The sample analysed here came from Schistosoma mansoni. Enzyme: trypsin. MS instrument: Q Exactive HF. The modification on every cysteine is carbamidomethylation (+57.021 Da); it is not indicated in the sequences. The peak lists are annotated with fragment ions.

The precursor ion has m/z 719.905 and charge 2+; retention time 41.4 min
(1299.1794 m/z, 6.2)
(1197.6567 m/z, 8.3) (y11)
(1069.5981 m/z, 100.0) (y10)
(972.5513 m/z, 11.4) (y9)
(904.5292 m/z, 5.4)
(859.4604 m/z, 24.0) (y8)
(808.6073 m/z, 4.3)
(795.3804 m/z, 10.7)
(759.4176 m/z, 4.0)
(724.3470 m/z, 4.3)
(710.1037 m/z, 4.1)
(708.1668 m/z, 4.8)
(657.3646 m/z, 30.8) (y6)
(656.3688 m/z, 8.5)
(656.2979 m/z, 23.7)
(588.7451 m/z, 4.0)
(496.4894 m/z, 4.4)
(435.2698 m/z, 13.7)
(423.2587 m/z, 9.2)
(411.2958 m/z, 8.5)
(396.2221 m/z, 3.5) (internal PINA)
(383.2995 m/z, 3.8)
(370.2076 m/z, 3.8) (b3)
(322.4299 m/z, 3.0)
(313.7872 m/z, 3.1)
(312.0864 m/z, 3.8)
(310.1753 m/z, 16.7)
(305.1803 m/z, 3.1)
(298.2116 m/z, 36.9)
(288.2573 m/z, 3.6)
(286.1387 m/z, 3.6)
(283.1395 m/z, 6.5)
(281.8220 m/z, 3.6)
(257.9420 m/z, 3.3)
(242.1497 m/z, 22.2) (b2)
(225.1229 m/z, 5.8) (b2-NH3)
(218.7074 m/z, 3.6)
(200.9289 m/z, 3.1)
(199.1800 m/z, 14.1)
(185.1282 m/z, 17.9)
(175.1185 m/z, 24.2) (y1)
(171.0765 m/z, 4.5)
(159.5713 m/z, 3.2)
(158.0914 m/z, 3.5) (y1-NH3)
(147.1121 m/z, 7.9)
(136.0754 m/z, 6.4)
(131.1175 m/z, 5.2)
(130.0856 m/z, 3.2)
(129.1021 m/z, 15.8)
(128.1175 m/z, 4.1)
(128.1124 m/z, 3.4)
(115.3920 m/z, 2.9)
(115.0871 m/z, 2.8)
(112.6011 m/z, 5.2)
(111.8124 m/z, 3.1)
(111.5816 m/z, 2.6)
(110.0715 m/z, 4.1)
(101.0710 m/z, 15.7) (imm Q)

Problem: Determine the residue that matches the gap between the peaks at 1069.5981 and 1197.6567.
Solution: With a residue mass of 128.0586, glutamine (Q) matches the gap of 128.0586.

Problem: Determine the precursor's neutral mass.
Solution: The expression (m/z − 1.00728) × 2 evaluates to 1437.795 Da.

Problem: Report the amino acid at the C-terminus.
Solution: Arginine [R].

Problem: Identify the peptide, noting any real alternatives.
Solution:
1) LQQPITTPINASR - near certain, 99%

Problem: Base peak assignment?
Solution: The ion observed at m/z 1069.5981 is y10. It represents the last 10 residues (PITTPINASR), charge 1+.

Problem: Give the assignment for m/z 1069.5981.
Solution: Peak m/z 1069.5981 -> y10: the last 10 residues (PITTPINASR), charge 1+.

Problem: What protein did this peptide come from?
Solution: SH2 domain-containing protein (A0A3Q0KUA2), residues 594 to 606.

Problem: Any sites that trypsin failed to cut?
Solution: No site was missed.